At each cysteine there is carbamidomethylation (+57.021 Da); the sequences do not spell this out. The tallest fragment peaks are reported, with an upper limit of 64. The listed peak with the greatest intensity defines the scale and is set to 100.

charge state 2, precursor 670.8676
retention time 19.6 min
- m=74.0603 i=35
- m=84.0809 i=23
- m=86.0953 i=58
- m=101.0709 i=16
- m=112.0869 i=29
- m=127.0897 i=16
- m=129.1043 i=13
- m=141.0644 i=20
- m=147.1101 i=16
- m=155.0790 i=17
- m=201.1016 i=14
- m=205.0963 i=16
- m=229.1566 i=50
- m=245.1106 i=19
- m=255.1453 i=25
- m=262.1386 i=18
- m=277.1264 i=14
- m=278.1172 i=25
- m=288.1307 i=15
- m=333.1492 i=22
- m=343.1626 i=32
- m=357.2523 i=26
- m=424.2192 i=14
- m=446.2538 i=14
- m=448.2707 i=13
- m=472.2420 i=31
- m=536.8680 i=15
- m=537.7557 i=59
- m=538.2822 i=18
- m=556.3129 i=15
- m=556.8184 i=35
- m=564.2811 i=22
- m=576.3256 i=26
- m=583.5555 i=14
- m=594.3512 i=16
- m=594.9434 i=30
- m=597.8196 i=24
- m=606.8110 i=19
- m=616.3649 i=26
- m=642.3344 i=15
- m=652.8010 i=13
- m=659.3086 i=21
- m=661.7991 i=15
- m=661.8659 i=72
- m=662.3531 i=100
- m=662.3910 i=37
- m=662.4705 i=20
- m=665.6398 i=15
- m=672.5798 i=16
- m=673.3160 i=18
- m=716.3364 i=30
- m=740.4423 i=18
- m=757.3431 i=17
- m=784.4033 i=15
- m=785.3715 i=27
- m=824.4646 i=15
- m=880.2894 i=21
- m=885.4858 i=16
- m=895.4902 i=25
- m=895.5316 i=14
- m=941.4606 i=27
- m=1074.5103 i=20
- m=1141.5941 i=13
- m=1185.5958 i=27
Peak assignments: 147.11 y1, 262.14 y2, 446.25 y4, 824.46 y7, 333.15 b3, 895.49 b8, 597.82 b11²⁺, 245.11 y2-NH3, 101.07 a1, 661.87 precursor-H2O²⁺, 662.35 precursor-NH3²⁺, 84.08 immonium K-NH3, 86.10 immonium L/I
Proposed peptides:
- QGFLALQHAIDK | 90%
Mods: none; Elemental formula: C61H97N17O17; Error: -3.1 ppm; Cleavages seen: 5 of 11; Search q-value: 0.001; From protein: ATP binding cassette subfamily A member 14 (ABCA14, F6UX18); Position in protein: 205-216; Species: Equus caballus

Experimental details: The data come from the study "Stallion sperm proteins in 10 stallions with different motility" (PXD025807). organism=Equus caballus. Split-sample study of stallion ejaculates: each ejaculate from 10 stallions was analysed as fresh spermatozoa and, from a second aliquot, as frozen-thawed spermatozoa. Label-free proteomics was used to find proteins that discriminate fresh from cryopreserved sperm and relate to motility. The sample: material: spermatozoa; method: reversed-phase UHPLC, positive ESI, Q-TOF, auto MS/MS, label-free. enzyme=trypsin. Fragmentation used: CID.